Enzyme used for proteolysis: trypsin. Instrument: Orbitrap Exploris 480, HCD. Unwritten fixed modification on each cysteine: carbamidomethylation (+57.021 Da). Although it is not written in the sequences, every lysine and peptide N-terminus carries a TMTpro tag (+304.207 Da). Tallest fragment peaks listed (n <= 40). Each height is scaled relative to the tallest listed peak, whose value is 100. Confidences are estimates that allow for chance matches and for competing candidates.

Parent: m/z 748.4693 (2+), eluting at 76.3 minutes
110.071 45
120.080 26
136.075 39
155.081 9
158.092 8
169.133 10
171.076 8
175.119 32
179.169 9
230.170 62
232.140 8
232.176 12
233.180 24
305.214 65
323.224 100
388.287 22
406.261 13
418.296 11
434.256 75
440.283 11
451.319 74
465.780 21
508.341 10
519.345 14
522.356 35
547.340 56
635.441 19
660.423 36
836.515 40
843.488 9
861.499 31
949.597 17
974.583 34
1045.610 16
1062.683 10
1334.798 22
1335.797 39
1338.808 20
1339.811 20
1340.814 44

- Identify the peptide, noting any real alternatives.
  EIISNLAK
Confidence in the match: secure, 98%
Other candidates: none

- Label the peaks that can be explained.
  y1+ (451.319), y2+ (522.356), y3+ (635.441), y5+ (836.515), y6+ (949.597), y7+ (1062.683), b1+ (434.256), b2+ (547.340), b3+ (660.423), b5+ (861.499), b6+ (974.583), b7+ (1045.610), b5-H2O+ (843.488), a1+ (406.261), a2+ (519.345), intact tag (305.214)

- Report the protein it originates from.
  Splicing factor 3B subunit 1 (SF3B1, O75533), residues 595 to 602.

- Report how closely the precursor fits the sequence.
  Against the calculated m/z of 748.4706, the error is -1.8 ppm.